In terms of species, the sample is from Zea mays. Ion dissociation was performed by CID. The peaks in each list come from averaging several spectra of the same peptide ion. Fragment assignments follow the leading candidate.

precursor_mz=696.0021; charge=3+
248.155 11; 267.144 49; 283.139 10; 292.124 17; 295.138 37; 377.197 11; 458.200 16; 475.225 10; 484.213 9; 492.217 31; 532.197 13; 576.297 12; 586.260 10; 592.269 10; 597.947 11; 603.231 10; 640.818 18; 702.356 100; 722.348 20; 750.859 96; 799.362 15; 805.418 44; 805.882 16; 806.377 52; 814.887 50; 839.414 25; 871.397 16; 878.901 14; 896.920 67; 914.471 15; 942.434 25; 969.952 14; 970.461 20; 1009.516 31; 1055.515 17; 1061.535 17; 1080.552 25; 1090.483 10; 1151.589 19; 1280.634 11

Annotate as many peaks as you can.
y2 +TK (248.16), y3 +E (377.20), y6 +PID (702.36), y7 +H (839.41), y9 +LG (1009.52), y10 +A (1080.55), y11 +A (1151.59), y11++ (576.30), y12 +E (1280.63), y12++ (640.82), y13++ +Y (722.35), y14++ +G (750.86), y15++ +Q (814.89), y16+++ +Y (597.95), y17++ +F (969.95), b2 +FF (295.14), b3 +Y (458.20), b4 +Q (586.26), y15-H2O++ (805.88), y15-NH3++ (806.38), a2 (267.14), int(YQ) (292.12), y17++ isotope (970.46)

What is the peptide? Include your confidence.
FFYQGYEAALGHPIDETK [99%]